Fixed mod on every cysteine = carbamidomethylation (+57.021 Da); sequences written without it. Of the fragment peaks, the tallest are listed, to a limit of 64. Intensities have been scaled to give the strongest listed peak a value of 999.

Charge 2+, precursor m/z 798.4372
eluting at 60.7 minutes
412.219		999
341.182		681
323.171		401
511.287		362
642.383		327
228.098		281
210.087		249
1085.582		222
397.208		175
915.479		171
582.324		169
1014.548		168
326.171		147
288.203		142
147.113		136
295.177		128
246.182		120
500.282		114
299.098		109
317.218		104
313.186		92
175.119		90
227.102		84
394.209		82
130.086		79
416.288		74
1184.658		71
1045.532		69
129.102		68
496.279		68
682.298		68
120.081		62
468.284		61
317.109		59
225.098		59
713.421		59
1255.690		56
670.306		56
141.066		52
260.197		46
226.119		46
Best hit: [Carbamyl]-PSLAVAVDSAPEVAVK (prob. 0.99)
Chemical formula: C70H118N18O24; Calculated mass: 1594.8566 Da; Explained intensity: 83%; Cleavages seen: 13 of 15; Organism: Homo sapiens; Neutral mass: 1594.860 Da; Order taken from the database: D8-S9, P11-E12
Annotated peaks:
mz,ion
129.102,y1-H2O
130.086,y1-NH3
141.066,b1
147.113,y1
210.087,b2-H2O
227.102,int. PE
228.098,b2
246.182,y2
313.186,a3
317.218,y3
323.171,b3-H2O
326.171,int. PEV
341.182,b3
394.209,b4-H2O
397.208,int. APEV
412.219,b4
416.288,y4
496.279,int. PEVAV
511.287,b5
582.324,b6
642.383,y6
713.421,y7
915.479,y9
1014.548,y10
1085.582,y11
1184.658,y12
1255.690,y13

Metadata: The analysed material came from Homo sapiens. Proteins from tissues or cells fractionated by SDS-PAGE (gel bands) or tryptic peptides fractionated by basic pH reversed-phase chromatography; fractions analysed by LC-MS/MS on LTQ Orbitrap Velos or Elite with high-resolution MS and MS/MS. Sample conditions: clinical group: histologically normal; time: adult; material: CD4+ T cells; extract: basic reversed-phase peptide fractionation; method: basic reversed-phase fractionation, LTQ Orbitrap Elite; fraction: 05. For digestion, trypsin was used. Fragmentation = HCD.